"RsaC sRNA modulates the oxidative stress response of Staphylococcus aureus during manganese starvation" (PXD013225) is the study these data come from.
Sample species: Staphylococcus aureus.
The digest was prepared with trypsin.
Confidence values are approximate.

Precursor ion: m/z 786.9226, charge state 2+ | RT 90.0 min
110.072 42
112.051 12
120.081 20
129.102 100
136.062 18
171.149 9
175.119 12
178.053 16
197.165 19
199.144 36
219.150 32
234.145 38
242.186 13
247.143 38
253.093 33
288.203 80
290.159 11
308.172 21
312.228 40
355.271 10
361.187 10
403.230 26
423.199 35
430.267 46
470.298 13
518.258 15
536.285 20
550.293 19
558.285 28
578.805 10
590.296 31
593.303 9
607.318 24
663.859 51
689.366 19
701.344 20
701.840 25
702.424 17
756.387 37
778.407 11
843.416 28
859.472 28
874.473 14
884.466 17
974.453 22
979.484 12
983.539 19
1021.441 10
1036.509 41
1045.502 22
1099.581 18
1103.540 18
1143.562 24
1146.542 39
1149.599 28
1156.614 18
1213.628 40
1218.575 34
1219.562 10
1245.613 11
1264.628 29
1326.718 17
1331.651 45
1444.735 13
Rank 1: KIIDDEGIVC(cam)PVSK
Certainty: very strong, 99%
Monoisotopic mass: 1571.8229 Da
Precursor mass error: +4.9 ppm
Share of listed intensity explained: 29%
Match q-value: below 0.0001
From protein: Glycine--tRNA ligase (glyQS, P67034)
Species: Staphylococcus aureus
Precursor neutral mass: 1571.831 Da
Residues whose order the peaks leave open: D5-E6, G7-I8, P11-V12, S13-K14
Fragment ions:
110.072 42 n/a
112.051 12 n/a
120.081 20 n/a
129.102 100 y1-H2O
136.062 18 n/a
171.149 9 n/a
175.119 12 n/a
178.053 16 n/a
197.165 19 n/a
199.144 36 n/a
219.150 32 n/a
234.145 38 y2
242.186 13 b2
247.143 38 n/a
253.093 33 n/a
288.203 80 n/a
290.159 11 n/a
308.172 21 n/a
312.228 40 n/a
355.271 10 b3
361.187 10 n/a
403.230 26 n/a
423.199 35 n/a
430.267 46 y4
470.298 13 b4
518.258 15 n/a
536.285 20 n/a
550.293 19 n/a
558.285 28 n/a
578.805 10 n/a
590.296 31 y5
593.303 9 n/a
607.318 24 n/a
663.859 51 n/a
689.366 19 y6
701.344 20 n/a
701.840 25 n/a
702.424 17 n/a
756.387 37 n/a
778.407 11 prec-NH3(2+)
843.416 28 n/a
859.472 28 y8
874.473 14 n/a
884.466 17 b8
974.453 22 n/a
979.484 12 n/a
983.539 19 b9
1021.441 10 n/a
1036.509 41 n/a
1045.502 22 n/a
1099.581 18 n/a
1103.540 18 y10
1143.562 24 b10
1146.542 39 n/a
1149.599 28 n/a
1156.614 18 n/a
1213.628 40 n/a
1218.575 34 y11
1219.562 10 n/a
1245.613 11 n/a
1264.628 29 n/a
1326.718 17 n/a
1331.651 45 y12
1444.735 13 y13